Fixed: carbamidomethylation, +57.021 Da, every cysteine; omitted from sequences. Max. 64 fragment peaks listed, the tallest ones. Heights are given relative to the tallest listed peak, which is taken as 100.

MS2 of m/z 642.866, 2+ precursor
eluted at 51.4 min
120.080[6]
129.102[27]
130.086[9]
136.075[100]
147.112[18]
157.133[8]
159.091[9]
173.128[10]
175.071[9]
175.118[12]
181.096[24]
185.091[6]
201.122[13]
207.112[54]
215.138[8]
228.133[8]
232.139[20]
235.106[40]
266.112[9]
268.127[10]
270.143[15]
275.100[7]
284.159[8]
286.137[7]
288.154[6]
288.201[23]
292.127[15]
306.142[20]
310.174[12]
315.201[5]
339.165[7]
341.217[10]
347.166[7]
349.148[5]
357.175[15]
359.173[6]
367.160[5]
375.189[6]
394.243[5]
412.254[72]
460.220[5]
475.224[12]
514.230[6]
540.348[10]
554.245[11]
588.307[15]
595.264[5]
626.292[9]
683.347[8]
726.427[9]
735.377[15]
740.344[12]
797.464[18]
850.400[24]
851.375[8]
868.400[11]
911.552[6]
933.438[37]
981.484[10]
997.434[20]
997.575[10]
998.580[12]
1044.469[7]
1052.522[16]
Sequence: SSISLAWKPPAK
Match probability: 99%
Mods: none | Chemical formula: C60H97N15O16 | Calculated monoisotopic mass: 1283.7238 Da | Intensity explained: 28% | Cleavages seen: 9 of 11 | Protein: Titin (Ttn, A2ASS6) | Residues: 17508-17519 | Taxon: Mus musculus | Observed mass: 1283.717 Da | Residues whose order the peaks leave open: P10-A11
Matched peaks: y1-H2O at 129.102, y1-NH3 at 130.086, y1 at 147.112, imm(W) at 159.091, b2 at 175.071, y2-NH3 at 201.122, b3-H2O at 270.143, b3 at 288.154, y3 at 315.201, b4-H2O at 357.175, b4 at 375.189, y4-H2O at 394.243, y4 at 412.254, y5 at 540.348, y6 at 726.427, y7 at 797.464, y9 at 997.575, y9 isotope at 998.580

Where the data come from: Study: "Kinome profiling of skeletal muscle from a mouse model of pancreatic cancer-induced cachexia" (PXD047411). Organism: Mus musculus. Sample conditions: strain: C57BL/6J; material: quadriceps muscle; extract: multiplexed kinase inhibitor bead enrichment. Proteolysis: trypsin. The mass spectrometer used was Q Exactive HF, with HCD as the fragmentation method.